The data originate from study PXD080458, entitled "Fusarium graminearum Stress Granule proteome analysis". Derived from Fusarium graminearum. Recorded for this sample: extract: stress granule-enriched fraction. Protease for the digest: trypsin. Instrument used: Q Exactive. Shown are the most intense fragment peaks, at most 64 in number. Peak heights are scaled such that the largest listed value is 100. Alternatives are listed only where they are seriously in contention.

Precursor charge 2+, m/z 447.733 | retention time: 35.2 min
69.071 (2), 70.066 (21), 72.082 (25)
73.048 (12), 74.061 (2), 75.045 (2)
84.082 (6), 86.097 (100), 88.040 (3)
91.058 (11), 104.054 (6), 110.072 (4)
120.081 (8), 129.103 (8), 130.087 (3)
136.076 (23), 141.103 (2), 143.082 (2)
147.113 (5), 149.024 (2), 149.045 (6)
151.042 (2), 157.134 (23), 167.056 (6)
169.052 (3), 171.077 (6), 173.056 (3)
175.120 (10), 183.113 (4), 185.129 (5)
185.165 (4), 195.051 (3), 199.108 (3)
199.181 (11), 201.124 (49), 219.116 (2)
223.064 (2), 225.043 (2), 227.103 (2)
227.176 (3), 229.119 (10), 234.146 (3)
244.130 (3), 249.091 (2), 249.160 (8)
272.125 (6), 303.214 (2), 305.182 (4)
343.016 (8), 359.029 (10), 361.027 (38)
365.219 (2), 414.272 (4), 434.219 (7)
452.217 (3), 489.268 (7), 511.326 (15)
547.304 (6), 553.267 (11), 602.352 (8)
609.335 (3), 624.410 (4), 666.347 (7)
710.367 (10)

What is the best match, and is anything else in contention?
  DLITM[Oxidation]ASK | 99%

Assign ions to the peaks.
immonium T 74.061
immonium K-NH3 84.082
immonium L/I 86.097
a1+ 88.040
immonium M 104.054
y1-H2O+ 129.103
y1-NH3+ 130.087
y1+ 147.113
a2+ 201.124
b2+ 229.119
y2+ 234.146
y3+ 305.182
y4+ 452.217
y5-CH4SO+ 489.268
y5+ 553.267
y6-CH4SO+ 602.352
y6+ 666.347